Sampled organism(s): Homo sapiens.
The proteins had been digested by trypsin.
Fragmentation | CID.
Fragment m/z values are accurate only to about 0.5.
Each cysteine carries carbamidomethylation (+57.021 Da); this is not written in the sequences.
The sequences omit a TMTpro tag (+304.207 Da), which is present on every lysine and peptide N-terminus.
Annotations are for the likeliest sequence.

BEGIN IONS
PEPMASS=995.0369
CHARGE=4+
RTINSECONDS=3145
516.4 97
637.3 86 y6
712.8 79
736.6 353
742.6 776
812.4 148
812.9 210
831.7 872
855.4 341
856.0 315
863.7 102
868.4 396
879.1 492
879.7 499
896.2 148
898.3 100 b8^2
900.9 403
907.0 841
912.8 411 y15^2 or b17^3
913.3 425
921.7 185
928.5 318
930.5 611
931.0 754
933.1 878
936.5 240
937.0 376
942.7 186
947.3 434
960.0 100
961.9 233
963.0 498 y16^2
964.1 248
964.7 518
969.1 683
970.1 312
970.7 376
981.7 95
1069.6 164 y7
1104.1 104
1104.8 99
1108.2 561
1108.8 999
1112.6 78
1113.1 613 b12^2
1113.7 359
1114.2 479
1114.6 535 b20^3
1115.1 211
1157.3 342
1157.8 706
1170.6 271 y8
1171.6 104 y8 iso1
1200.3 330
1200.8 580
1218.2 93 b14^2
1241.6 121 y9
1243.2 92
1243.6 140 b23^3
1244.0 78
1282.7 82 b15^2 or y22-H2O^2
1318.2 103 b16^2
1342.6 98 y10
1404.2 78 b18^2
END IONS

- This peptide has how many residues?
  26 amino acid residues.

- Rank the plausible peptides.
  1) EKKPAEQAEETAPIEATATKEEEGSS | 99%

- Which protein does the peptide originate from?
  Mitochondrial intermembrane space import and assembly protein 40 (CHCHD4, Q8N4Q1), residues 117 to 142.